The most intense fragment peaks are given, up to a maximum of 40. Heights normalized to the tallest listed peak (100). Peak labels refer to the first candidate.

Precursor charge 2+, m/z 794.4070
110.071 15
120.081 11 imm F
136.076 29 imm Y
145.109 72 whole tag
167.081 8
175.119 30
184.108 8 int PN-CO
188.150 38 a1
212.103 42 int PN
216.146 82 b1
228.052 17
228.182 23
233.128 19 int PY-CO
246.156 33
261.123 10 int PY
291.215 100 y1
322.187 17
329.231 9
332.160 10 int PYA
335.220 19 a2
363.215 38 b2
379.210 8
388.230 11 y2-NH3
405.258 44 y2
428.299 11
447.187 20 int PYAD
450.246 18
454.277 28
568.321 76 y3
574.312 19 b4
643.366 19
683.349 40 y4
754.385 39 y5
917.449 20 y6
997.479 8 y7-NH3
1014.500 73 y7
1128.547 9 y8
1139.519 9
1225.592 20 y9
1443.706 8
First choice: [iTRAQ4plex]-AFPNPYADYNK[iTRAQ4plex] (prob. 0.99)
Formula: C69[13C]6H106N16[15N]2O20
Calculated monoisotopic mass: 1586.7973 Da
Intensity explained: 77%
From protein: Glutathione S-transferase LANCL1 (Lancl1, O89112)
Taxon: Mus musculus
Residues the ladder does not order: none

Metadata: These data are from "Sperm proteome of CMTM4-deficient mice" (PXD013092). The analysed material came from Mus musculus. Conditions of this sample: material: sperm; itraq mix: Cmtm4 knockout and wild type. The protease here was trypsin. The measurements were made on Q Exactive.